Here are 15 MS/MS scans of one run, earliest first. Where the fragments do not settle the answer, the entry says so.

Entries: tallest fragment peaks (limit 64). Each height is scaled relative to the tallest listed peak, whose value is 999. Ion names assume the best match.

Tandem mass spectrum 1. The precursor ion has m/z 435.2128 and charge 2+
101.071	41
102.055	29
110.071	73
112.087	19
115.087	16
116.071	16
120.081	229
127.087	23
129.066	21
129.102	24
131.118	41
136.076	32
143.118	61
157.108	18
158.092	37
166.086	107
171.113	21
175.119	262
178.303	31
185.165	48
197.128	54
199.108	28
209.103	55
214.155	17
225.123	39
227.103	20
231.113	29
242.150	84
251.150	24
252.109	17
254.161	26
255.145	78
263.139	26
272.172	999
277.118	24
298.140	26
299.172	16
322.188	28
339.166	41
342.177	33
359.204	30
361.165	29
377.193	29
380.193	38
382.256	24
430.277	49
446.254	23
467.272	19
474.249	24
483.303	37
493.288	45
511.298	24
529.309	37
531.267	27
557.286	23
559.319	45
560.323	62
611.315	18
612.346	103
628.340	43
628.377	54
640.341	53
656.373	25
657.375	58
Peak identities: none made
Proposed peptide: no reliable match

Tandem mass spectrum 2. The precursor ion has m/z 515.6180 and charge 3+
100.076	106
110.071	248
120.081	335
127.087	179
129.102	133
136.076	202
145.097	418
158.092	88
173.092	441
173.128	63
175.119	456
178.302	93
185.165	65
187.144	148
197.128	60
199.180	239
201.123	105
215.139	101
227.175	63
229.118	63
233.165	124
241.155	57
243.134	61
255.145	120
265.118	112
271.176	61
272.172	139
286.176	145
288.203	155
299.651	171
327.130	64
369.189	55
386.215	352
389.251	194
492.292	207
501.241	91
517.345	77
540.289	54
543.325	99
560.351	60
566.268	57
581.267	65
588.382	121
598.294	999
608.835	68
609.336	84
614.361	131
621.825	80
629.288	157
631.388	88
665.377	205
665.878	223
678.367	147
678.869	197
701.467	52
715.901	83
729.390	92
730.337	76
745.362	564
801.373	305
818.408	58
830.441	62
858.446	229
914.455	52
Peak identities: y1 +R at 175.12; y2 +L at 288.20; y3 +T at 389.25; y4 +K[Carbamyl] at 560.35; y5 +A at 631.39; b2 +AT at 173.09; b3 +I at 286.18; b7 at 801.37; b8 +I at 914.46; y1-17 at 158.09; y2-17 at 271.18; y4-17 at 543.33; y5-17 at 614.36; y10-17(2+) at 621.83; y11-17(2+) at 678.37; a2 at 145.10; y11-17(2+)+i at 678.87
Proposed peptide: ATIERDDIAK[Carbamyl]TLR
Match probability: 90%

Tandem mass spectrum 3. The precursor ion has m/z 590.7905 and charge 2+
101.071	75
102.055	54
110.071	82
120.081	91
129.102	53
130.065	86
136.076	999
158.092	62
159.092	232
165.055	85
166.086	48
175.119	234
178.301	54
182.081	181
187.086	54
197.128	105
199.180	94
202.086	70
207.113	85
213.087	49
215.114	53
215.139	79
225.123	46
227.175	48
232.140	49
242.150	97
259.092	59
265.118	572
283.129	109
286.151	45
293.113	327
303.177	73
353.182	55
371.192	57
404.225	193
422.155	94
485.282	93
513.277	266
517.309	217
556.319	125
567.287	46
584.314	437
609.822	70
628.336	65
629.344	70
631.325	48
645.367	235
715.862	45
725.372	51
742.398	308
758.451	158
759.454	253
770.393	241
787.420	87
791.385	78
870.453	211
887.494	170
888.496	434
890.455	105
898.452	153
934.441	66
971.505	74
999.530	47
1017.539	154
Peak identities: y1 +Y at 182.08; y2 +T at 283.13; b4 at 513.28; b5 +A at 584.31; b6 +W at 770.39; b7 +Q at 898.45; y2-18 at 265.12; b5-17 at 567.29; a4 at 485.28; a5 at 556.32; a6 at 742.40; a7 at 870.45; imm(Q) at 101.07; imm(E) at 102.06; imm(Y) at 136.08; imm(W) at 159.09
Proposed peptide: RLNEAWQTY
Match probability: 99%

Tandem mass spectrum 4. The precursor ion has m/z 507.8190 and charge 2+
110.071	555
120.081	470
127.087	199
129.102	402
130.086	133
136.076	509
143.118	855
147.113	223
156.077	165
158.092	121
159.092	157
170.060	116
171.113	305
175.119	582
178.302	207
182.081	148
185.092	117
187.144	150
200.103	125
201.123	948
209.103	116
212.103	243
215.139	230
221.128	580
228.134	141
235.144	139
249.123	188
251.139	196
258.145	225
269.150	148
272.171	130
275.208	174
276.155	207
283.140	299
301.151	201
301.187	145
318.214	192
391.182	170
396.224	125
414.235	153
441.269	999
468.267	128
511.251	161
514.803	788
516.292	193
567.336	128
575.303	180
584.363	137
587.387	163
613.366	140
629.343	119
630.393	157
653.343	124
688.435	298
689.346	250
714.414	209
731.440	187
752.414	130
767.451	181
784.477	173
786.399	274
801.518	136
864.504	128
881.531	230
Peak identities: y1 +K at 147.11; y2 +K[Carbamyl] at 318.21; y5 +AQI at 630.39; y6 +T at 731.44; b2 +GL at 171.11; y1-18 at 129.10; y1-17 at 130.09; y2-17 at 301.19; y5-17 at 613.37; y6-17 at 714.41; a2 at 143.12
Proposed peptide: GLLTAQIK[Carbamyl]K
Match probability: 75%
Next best: something else (25%)

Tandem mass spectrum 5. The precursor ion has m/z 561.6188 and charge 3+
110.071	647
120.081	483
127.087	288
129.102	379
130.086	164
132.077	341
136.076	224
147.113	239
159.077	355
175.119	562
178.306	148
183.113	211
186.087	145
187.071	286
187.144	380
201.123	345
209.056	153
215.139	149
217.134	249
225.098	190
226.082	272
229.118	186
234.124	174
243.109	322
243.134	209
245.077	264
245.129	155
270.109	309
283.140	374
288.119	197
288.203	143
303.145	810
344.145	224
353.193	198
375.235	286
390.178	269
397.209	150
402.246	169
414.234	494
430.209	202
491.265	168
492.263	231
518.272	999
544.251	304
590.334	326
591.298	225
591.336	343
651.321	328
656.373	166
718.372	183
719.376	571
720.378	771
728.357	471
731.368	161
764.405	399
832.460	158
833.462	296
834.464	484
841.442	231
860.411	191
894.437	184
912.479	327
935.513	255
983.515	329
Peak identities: y1 +K at 147.11; y5 at 591.30; y6 +H at 728.36; y7 +L at 841.44; y8 +A at 912.48; y9 +A at 983.52; y9(2+) at 492.26; y13(2+) at 720.38; b2 +NQ at 243.11; y1-18 at 129.10; y1-17 at 130.09; b2-18 at 225.10; b2-17 at 226.08; VED internal at 344.15; imm(H) at 110.07
Proposed peptide: NQVEDIAALHDDTLK at M+1
Match probability: 99%

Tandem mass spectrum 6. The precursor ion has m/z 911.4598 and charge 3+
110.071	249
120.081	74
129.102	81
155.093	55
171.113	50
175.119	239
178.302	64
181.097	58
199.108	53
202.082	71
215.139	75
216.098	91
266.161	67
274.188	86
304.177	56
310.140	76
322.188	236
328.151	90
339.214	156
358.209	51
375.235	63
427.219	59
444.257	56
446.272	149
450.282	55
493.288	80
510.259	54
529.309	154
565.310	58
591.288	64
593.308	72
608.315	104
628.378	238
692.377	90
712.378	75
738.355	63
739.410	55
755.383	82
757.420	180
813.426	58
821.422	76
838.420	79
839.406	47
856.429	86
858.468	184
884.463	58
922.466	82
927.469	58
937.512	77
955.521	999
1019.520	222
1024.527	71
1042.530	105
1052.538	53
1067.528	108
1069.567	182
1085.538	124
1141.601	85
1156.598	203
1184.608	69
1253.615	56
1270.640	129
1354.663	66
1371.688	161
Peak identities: y1 +R at 175.12; y2 +V at 274.19; y3 +T at 375.24; y4 +A at 446.27; y5 +M[Oxidation] at 593.31; y6 +V at 692.38; y7 +E at 821.42; y8 +T at 922.47; y9 +P at 1019.52; y9(2+) at 510.26; b3 +LAH at 322.19; b4 +K[Carbamyl] at 493.29; b5 +D at 608.32; b6 +F at 755.38; b7 +T at 856.43; b8 +A at 927.47; b10 +TG at 1085.54; b11 +V at 1184.61; y3-17 at 358.21; y5-64 at 529.31; y6-64 at 628.38; y7-64 at 757.42; y8-64 at 858.47; y9-64 at 955.52; y10-64 at 1069.57; y11-64 at 1156.60; y12-64 at 1270.64; y13-64 at 1371.69; b3-18 at 304.18; b5-17 at 591.29; b6-17 at 738.36; b7-18 at 838.42; b7-17 at 839.41; b10-18 at 1067.53; PT-28 internal at 171.11; PT-18 internal at 181.10; PT internal at 199.11; NS internal at 202.08; IT internal at 215.14; TN internal at 216.10; PTE-18 internal at 310.14; PTE internal at 328.15; PTEV internal at 427.22; imm(H) at 110.07; imm(F) at 120.08
Proposed peptide: LAHK[Carbamyl]DFTATGVITNSNPTEVM[Oxidation]ATVR
Match probability: 90%

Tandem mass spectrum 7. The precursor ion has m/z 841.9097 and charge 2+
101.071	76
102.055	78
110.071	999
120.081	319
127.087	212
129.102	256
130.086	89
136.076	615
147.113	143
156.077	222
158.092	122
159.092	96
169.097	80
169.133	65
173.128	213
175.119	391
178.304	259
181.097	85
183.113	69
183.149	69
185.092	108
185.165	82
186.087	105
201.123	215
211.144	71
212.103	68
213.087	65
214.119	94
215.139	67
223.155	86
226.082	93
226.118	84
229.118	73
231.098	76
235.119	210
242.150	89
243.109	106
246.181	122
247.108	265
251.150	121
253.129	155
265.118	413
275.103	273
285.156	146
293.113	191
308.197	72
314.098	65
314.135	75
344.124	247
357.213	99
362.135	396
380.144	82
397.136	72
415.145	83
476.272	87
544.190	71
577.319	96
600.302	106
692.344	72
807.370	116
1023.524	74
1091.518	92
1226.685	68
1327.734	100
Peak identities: y1 +K at 147.11; y2 +V at 246.18; y4 +TE at 476.27; y5 +T at 577.32; y6 +D at 692.34; y7 +D at 807.37; y10 +NAV at 1091.52; b2 +EY at 293.11; b3 +S at 380.14; y1-18 at 129.10; y1-17 at 130.09; y3-18 at 357.21; b2-18 at 275.10; b3-18 at 362.14; a1 at 102.06; a2 at 265.12; VNA internal at 285.16; imm(Y) at 136.08
Proposed peptide: EYSLVNAVDDTTEVK
Match probability: 99%

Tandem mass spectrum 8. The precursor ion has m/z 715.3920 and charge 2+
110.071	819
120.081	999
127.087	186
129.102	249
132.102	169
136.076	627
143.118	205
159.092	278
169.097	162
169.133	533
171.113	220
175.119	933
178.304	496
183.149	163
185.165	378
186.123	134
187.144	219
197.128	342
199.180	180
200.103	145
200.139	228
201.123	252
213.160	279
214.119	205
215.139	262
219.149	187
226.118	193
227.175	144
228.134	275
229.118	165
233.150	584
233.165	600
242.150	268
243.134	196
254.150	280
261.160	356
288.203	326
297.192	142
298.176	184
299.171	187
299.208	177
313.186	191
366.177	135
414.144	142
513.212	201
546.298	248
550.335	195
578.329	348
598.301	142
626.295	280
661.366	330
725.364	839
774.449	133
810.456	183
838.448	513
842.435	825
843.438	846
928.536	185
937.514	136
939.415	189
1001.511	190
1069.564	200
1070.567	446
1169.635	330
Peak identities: y1 +L at 132.10; y2 +T at 233.15; b2 +VI at 213.16; b5 +VEH at 578.33; b6 +M[Oxidation] at 725.36; b7 +I at 838.45; b8 +Y at 1001.51; y2-18 at 215.14; b6-64 at 661.37; b7-64 at 774.45; b8-64 at 937.51; a2 at 185.17; a5 at 550.34; a7 at 810.46; PVT internal at 298.18; VEH internal at 366.18; EHM[Oxidation] internal at 414.14; VEHM[Oxidation] internal at 513.21; imm(H) at 110.07; imm(Y) at 136.08
Proposed peptide: VIVEHM[Oxidation]IYPVTL
Match probability: 99%

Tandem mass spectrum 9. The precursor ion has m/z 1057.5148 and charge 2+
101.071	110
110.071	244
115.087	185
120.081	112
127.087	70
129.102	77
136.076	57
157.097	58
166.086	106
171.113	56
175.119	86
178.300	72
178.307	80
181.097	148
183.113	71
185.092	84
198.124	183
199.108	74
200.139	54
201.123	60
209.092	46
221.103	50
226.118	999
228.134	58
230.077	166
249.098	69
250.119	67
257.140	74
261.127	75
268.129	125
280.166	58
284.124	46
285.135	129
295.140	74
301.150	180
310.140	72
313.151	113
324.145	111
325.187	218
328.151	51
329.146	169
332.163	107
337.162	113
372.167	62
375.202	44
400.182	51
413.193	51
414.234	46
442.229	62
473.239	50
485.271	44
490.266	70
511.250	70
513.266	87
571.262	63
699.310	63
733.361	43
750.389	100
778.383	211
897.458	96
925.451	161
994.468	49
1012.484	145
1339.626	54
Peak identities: y1 +F at 166.09; y4 +PQV at 490.27; b3 +GGD at 230.08; b4 +V at 329.15; b5 +I at 442.23; b6 +A at 513.27; b8 +QH at 778.38; b9 +F at 925.45; b10 +S at 1012.48; b13 +PTE at 1339.63; y3-18 at 375.20; y4-17 at 473.24; b10-18 at 994.47; a4 at 301.15; a5 at 414.23; a6 at 485.27; a8 at 750.39; a9 at 897.46; SPQ-18 internal at 295.14; PTE-18 internal at 310.14; SPQ internal at 313.15; PQV internal at 325.19; PTE internal at 328.15; AQH internal at 337.16; HFS internal at 372.17; QHF internal at 413.19; PTSPQ internal at 511.25; imm(Q) at 101.07; imm(H) at 110.07; imm(F) at 120.08
Proposed peptide: GGDVIAQHFSPTEPTSPQVF
Match probability: 99%

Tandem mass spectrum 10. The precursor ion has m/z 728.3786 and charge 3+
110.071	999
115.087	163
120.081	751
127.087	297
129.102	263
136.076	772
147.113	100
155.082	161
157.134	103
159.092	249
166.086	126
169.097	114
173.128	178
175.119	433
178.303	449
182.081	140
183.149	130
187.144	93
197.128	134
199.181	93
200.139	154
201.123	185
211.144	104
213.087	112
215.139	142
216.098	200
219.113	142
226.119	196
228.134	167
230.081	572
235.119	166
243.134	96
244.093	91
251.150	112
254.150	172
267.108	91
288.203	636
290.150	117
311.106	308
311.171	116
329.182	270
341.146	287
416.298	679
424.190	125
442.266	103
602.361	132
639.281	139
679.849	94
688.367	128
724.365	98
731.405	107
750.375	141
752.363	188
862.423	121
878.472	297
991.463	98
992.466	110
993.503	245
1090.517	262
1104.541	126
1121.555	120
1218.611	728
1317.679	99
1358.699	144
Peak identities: y1 +K at 147.11; y3 +LR at 416.30; y5 +AD at 602.36; y6 +E at 731.41; y7 +F at 878.47; y8 +D at 993.50; y9 +Q at 1121.56; y10 +P at 1218.61; y11 +V at 1317.68; b2 +YM[Oxidation] at 311.11; b3 +L at 424.19; b5 +TN at 639.28; b6 +I at 752.36; y1-18 at 129.10; y3-17(2+) at 200.14; y9-17 at 1104.54; b6-64 at 688.37; a6 at 724.37; LTN-18 internal at 311.17; LTN internal at 329.18; PQD internal at 341.15; LTNI internal at 442.27; imm(F) at 120.08; imm(Y) at 136.08
Proposed peptide: YM[Oxidation]LTNIIVPQDFEADLRK at M+1
Match probability: 99%

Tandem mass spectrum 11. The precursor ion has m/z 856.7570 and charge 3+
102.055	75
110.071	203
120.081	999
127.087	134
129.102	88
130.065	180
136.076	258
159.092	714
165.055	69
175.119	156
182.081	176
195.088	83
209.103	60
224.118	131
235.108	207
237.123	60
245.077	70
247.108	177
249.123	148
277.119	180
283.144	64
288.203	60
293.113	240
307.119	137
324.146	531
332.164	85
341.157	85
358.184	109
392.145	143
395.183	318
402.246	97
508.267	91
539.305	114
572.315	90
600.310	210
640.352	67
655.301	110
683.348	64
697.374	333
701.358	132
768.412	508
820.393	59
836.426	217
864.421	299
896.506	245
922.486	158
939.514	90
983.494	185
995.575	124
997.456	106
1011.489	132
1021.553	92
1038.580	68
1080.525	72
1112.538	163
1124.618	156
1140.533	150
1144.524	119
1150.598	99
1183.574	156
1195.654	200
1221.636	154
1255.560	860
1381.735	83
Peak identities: none made
Proposed peptide: no reliable match

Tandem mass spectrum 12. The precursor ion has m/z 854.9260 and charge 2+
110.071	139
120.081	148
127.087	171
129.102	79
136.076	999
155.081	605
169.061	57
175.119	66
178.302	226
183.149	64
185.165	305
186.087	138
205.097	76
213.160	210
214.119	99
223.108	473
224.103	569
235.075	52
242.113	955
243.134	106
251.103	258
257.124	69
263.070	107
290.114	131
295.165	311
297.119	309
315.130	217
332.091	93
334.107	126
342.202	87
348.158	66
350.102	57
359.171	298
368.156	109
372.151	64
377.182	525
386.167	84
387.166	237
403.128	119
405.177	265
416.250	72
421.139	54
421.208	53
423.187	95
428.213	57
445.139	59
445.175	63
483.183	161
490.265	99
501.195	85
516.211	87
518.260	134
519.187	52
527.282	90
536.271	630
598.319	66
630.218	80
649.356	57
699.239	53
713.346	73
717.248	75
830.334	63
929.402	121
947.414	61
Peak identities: y2 +YL at 295.17; y5 +PGS at 536.27; y6 +L at 649.36; b2 +VI at 213.16; b3 +E at 342.20; b5 +GQ at 527.28; b6 +A at 598.32; b7 +D at 713.35; b9 +M[Oxidation]S at 947.41; y4-18 at 421.21; y5-18 at 518.26; b9-18 at 929.40; a2 at 185.17; PGS-18 internal at 224.10; PGS internal at 242.11; GQA internal at 257.12; EGQ-18 internal at 297.12; EGQ internal at 315.13; DM[Oxidation]S-18 internal at 332.09; ADM[Oxidation] internal at 334.11; M[Oxidation]SI internal at 348.16; DM[Oxidation]S internal at 350.10; GQAD internal at 372.15; EGQA internal at 386.17; PGSY internal at 405.18; ADM[Oxidation]S internal at 421.14; IEGQ internal at 428.21; imm(Y) at 136.08
Proposed peptide: VIEGQADM[Oxidation]SILPGSYL
Match probability: 99%

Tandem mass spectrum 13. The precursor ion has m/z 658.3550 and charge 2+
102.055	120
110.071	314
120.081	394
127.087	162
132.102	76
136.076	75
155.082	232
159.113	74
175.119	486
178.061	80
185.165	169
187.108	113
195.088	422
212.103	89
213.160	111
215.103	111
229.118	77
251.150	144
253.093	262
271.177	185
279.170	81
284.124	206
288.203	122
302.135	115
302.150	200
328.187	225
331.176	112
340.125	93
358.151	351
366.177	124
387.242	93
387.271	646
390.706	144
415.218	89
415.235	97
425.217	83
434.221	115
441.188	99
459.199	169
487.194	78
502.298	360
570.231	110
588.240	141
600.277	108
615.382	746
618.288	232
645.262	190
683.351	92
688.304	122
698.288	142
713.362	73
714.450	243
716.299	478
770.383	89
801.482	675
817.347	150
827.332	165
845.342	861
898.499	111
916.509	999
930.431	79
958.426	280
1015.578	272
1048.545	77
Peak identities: y1 +L at 132.10; y2 +F at 279.17; y5 +HDS at 618.29; y9 at 1048.55; y5-18 at 600.28; y6-18 at 713.36; imm(H) at 110.07; imm(F) at 120.08
Proposed peptide: LGPGFILHDSFL
Match probability: 70%
Next best: something else (30%)

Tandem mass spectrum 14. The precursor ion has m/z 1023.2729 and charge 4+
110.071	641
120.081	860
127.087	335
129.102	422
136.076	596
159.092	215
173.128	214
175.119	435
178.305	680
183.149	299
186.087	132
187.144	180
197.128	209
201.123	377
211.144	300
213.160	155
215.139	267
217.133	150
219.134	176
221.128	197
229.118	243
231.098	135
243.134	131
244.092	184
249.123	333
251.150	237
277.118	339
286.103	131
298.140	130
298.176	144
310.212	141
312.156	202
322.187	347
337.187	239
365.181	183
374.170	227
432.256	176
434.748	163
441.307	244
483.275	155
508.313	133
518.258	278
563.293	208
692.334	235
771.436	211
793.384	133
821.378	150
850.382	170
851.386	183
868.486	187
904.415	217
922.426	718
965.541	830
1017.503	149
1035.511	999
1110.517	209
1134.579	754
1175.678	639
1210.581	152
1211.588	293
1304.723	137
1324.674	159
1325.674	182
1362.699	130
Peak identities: y1 +R at 175.12; y4 +GTV at 432.26; y7 +PIE at 771.44; y8 +P at 868.49; y8(2+) at 434.75; y9 +P at 965.54; y9(2+) at 483.28; y11 +PL at 1175.68; y12 +E at 1304.72; b2 +GQ at 186.09; b10 at 1110.52; y25-17(2+) at 1324.67; AGD internal at 244.09; PFE internal at 374.17; imm(H) at 110.07; imm(F) at 120.08
Proposed peptide: GQIQHSTTQEVTLTAGDLPFEVANM[Oxidation]VEPLPPPIEGTVR at M+2
Match probability: 55%
Next best: GQIQHSTTQEVTLTAGDLP[Oxidation]FEVANMVEPLPPPIEGTVR at M+2 (5%); something else (40%)
The peaks do not settle the modification site.

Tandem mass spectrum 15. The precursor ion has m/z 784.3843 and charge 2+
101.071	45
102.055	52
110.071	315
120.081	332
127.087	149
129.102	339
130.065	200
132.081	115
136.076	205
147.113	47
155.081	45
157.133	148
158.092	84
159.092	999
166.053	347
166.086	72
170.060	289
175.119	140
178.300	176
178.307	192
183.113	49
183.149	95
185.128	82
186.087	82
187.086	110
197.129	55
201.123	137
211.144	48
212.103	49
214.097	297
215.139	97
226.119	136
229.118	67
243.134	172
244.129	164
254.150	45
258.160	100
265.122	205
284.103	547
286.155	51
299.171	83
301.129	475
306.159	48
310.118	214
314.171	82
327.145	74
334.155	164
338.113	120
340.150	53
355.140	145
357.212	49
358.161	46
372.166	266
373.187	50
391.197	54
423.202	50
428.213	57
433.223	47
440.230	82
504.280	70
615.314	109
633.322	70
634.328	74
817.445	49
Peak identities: y1 +M[Oxidation] at 166.05; y2 +V at 265.12; y10(2+) at 634.33; b2 +WN at 301.13; b3 +A at 372.17; y2-64 at 201.12; b2-17 at 284.10; b3-17 at 355.14; NAI internal at 299.17; AIE internal at 314.17; ELD-18 internal at 340.15; LDK internal at 357.21; ELD internal at 358.16; DKF internal at 391.20; NAIE internal at 428.21; FWV internal at 433.22; LDKF internal at 504.28; imm(E) at 102.06; imm(F) at 120.08; imm(W) at 159.09
Proposed peptide: WNAIELDKFWVM[Oxidation]
Match probability: 45%
Next best: something else (55%)

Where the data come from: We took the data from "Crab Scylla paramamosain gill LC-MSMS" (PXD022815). The biological material was derived from Scylla paramamosain. The peptides come from proteins digested with trypsin. MS instrument: Orbitrap Fusion Lumos | fragmentation: HCD.